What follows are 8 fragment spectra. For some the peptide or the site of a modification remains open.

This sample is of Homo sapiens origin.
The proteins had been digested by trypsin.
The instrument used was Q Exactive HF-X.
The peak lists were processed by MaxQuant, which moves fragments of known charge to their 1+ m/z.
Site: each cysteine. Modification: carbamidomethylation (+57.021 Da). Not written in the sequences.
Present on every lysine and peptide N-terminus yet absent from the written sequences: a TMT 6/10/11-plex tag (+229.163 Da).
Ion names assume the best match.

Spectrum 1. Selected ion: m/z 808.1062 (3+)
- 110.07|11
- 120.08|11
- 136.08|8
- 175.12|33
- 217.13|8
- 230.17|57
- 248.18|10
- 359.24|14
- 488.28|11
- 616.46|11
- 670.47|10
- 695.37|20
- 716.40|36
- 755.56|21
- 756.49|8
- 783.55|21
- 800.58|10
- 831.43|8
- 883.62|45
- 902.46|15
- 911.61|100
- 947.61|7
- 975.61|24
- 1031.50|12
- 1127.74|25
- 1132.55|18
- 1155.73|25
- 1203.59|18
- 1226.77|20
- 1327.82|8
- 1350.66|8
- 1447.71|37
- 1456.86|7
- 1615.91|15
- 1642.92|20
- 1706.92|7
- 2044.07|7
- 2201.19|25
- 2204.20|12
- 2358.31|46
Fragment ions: 911.61 b4-CH4SO, 230.17 intact tag, 1447.71 y13, 716.40 y6, 175.12 y1, 1155.73 b6-CH4SO, 975.61 b4, 783.55 b3-CH4SO, 1642.92 b11-CH4SO, 1226.77 b7-CH4SO, 1132.55 y10, 1203.59 y11, 902.46 y8, 359.24 y3, 1031.50 y9, 120.08 F immonium, 488.28 y4, 670.47 b2-CH4SO, 1350.66 y12, 831.43 y7, 1327.82 b8-CH4SO, 947.61 a4, 1456.86 b9-CH4SO, 1706.92 b11
Interpretation: M[+15.9949]KLQPFATEADVEEALR (0.99)
PTMs: oxidation on M1 | Protein: DNA replication licensing factor MCM5 (MCM5, P33992)

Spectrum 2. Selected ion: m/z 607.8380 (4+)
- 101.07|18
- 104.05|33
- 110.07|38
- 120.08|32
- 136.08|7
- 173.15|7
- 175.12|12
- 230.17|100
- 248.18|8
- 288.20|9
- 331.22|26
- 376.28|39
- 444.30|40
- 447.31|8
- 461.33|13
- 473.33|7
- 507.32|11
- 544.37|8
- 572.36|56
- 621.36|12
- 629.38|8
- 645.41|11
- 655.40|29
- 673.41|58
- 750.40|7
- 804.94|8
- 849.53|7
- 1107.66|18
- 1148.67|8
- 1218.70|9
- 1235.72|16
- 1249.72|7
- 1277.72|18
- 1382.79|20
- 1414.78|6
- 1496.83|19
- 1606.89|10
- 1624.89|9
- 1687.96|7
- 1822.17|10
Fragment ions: 230.17 intact tag, 673.41 b4, 572.36 b3, 444.30 b2, 376.28 y1, 104.05 M immonium, 120.08 F immonium, 655.40 b4-H2O, 331.22 b1, 1382.79 y7, 1496.83 y8, 1107.66 y5, 101.07 Q immonium, 1235.72 y6, 621.36 y3, 645.41 a4, 507.32 y2, 1606.89 y9-H2O, 1624.89 y9, 1218.70 y6-NH3, 544.37 a3, 750.40 y4
Interpretation: TLQTMQNFQKENMK (0.99)
PTMs: only the fixed ones | Protein: Charged multivesicular body protein 2b (CHMP2B, Q9UQN3)

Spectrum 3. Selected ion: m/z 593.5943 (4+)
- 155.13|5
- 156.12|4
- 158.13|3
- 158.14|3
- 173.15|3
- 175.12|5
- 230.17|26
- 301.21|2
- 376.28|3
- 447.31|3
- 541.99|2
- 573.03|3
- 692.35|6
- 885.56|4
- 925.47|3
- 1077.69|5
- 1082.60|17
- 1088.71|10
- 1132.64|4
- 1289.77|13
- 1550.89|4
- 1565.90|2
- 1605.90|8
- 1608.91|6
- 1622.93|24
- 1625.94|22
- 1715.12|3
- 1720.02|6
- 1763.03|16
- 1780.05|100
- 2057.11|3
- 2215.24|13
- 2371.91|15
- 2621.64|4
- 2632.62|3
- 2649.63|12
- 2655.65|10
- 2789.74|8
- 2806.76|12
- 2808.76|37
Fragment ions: 230.17 intact tag, 1082.60 b5, 1289.77 y7, 1077.69 y5, 376.28 y1, 447.31 y2
Interpretation: HNKEDPDCIKAK (0.90)
PTMs: only the fixed ones | Protein: Tetratricopeptide repeat protein 17 (TTC17, Q96AE7)

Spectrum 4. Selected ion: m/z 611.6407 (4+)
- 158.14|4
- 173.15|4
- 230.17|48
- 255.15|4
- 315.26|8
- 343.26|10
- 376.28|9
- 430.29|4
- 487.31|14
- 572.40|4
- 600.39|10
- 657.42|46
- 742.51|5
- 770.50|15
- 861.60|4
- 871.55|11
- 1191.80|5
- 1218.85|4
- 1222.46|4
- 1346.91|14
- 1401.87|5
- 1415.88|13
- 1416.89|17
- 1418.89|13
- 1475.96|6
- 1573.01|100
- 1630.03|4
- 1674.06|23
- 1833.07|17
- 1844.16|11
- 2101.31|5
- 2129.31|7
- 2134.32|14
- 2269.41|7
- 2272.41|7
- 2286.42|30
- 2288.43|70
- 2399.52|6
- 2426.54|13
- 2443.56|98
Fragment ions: 1573.01 y7, 2443.56 p, 230.17 intact tag, 657.42 b5, 1674.06 y8, 770.50 b6, 1346.91 y5, 487.31 b3, 871.55 b7, 1844.16 y10, 343.26 b1, 600.39 b4, 376.28 y1, 315.26 a1, 1475.96 y6, 742.51 a6, 2101.31 y13, 430.29 b2, 572.40 a4, 1218.85 y4, 861.60 y3
Interpretation: ISGLGLTPEQKQKK (0.99)
PTMs: only the fixed ones | Protein: Apoptosis-inducing factor 1, mitochondrial (AIFM1, O95831)

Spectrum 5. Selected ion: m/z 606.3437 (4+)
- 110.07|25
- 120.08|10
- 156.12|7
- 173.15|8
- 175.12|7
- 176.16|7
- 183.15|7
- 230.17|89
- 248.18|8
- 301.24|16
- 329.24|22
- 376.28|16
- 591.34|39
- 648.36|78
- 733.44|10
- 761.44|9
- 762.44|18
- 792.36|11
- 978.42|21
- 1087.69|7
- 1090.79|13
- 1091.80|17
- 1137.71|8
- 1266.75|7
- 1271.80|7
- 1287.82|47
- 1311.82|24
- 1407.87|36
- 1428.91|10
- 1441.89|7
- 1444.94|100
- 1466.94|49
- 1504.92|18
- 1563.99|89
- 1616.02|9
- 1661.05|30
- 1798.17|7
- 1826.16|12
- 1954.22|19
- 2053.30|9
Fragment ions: 1444.94 y8, 230.17 intact tag, 978.42 b6, 376.28 y1, 792.36 b4, 120.08 F immonium
Interpretation: TCWDADPLKRPTFK (0.60); or other (0.40)

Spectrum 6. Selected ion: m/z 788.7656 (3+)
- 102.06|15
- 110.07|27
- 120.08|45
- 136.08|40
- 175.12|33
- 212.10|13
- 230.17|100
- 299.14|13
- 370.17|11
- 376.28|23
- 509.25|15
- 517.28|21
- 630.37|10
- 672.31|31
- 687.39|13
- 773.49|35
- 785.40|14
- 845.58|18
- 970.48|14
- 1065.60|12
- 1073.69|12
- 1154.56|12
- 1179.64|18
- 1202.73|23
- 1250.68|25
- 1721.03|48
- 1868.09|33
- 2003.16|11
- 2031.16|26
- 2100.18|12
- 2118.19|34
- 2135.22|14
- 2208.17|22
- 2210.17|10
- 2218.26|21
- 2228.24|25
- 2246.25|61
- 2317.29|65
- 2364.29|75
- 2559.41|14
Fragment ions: 230.17 intact tag, 2364.29 p, 175.12 y1, 1202.73 y8, 517.28 b3, 845.58 y5, 102.06 E immonium, 687.39 b5, 1073.69 y7, 630.37 b4
Interpretation: SAELGCTVDEVESLIKR (0.90)
PTMs: only the fixed ones | Protein: Spectrin beta chain, non-erythrocytic 2 (SPTBN2, O15020)

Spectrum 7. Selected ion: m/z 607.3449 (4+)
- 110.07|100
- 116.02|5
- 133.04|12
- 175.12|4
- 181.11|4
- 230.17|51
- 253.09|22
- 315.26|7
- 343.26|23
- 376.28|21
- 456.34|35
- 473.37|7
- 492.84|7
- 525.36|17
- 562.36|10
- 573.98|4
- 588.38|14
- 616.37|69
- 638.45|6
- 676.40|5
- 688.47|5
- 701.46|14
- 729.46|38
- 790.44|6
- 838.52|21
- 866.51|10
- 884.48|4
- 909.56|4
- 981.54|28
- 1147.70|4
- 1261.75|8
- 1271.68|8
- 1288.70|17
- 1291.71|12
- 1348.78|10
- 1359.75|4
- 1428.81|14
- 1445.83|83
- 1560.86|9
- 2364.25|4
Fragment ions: 110.07 H immonium, 1445.83 y8, 616.37 b3, 230.17 intact tag, 729.46 b4, 456.34 b2, 981.54 b6, 343.26 b1, 253.09 internal-HD, 376.28 y1, 838.52 a5, 701.46 a4, 588.38 a3, 1428.81 y8-NH3, 133.04 C(cam) immonium, 562.36 y2, 866.51 b5, 1348.78 y7, 1560.86 y9, 1261.75 y6, 315.26 a1, 790.44 y4, 676.40 y3, 1147.70 y5, 884.48 internal-PSNKNN
Interpretation: LLCLHDPSNKNNWK (0.99)
PTMs: only the fixed ones | Protein: Lysine-specific demethylase 3B (KDM3B, Q7LBC6)

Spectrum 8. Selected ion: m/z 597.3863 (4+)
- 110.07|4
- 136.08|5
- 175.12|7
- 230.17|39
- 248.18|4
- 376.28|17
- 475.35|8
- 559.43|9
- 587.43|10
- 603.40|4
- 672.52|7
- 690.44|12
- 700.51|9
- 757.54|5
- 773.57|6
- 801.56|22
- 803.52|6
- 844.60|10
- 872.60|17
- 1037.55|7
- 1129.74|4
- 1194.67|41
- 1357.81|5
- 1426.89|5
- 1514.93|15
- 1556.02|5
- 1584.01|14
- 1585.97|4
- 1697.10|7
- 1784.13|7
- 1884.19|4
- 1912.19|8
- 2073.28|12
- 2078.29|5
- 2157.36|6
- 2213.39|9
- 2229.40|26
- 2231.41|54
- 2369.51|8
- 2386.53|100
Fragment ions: 2386.53 p, 230.17 intact tag, 801.56 b3, 376.28 y1, 872.60 b4, 1514.93 y9, 1584.01 b8, 690.44 y4, 844.60 a4, 587.43 b1, 700.51 b2, 559.43 a1, 475.35 y2, 1912.19 b11, 1697.10 b9, 1784.13 b10, 672.52 a2, 773.57 a3, 803.52 y5, 1556.02 a8, 1884.19 a11, 603.40 y3, 1585.97 y10
Interpretation: KLTAPQKELSQVK (0.99)
PTMs: only the fixed ones | Protein: Tuftelin-interacting protein 11 (TFIP11, Q9UBB9)